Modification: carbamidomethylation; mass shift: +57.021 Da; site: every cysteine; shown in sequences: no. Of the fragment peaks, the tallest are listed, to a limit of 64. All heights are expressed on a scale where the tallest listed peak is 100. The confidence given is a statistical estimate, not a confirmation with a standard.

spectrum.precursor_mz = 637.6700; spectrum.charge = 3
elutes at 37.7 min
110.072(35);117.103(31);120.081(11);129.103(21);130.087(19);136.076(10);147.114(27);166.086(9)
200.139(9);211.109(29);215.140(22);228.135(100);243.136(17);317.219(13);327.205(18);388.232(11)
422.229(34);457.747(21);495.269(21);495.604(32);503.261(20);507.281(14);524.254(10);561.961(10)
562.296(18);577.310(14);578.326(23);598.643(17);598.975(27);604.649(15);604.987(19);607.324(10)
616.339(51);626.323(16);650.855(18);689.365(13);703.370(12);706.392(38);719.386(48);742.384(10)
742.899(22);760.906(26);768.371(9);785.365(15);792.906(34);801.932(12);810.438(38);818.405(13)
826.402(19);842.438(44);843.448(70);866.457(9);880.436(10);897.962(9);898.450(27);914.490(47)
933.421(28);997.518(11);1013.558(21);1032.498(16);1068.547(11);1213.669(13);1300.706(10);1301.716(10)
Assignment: VQVM[+15.9949]HSSIVAHQNFGLK (prob. 99%)
Molecular formula: C84H135N25O24S
Calculated monoisotopic mass: 1909.9833 Da
Mass error: +2.6 ppm
From protein: E3 ubiquitin-protein ligase UBR2 (UBR2, Q8IWV8)
Residues: 300-316
Organism: Homo sapiens
Explained peaks:
m/z 147.114: y1
m/z 317.219: y3
m/z 578.326: y5
m/z 706.392: y6
m/z 843.448: y7
m/z 422.229: y7^2
m/z 914.490: y8
m/z 457.747: y8^2
m/z 1013.558: y9
m/z 507.281: y9^2
m/z 1213.669: y11
m/z 1300.706: y12
m/z 650.855: y12^2
m/z 719.386: y13^2
m/z 792.906: y14^2
m/z 842.438: y15^2
m/z 561.961: y15^3
m/z 604.649: y16^3
m/z 228.135: b2
m/z 327.205: b3
m/z 785.365: b7
m/z 898.450: b8
m/z 997.518: b9
m/z 1068.547: b10
m/z 826.402: b15^2
m/z 129.103: y1-H2O
m/z 130.087: y1-NH3
m/z 689.365: y6-NH3
m/z 760.906: y14-CH4SO^2
m/z 810.438: y15-CH4SO^2
m/z 897.962: y16-NH3^2
m/z 211.109: b2-NH3
m/z 880.436: b8-H2O
m/z 200.139: a2
m/z 616.339: precursor-CH4SO^3
m/z 110.072: imm. H
m/z 120.081: imm. F
m/z 562.296: y15^3 13C
m/z 604.987: y16^3 13C
m/z 1301.716: y12 13C

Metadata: The material is from Homo sapiens. The proteins underwent trypsin digestion. The experiment used HCD for fragmentation.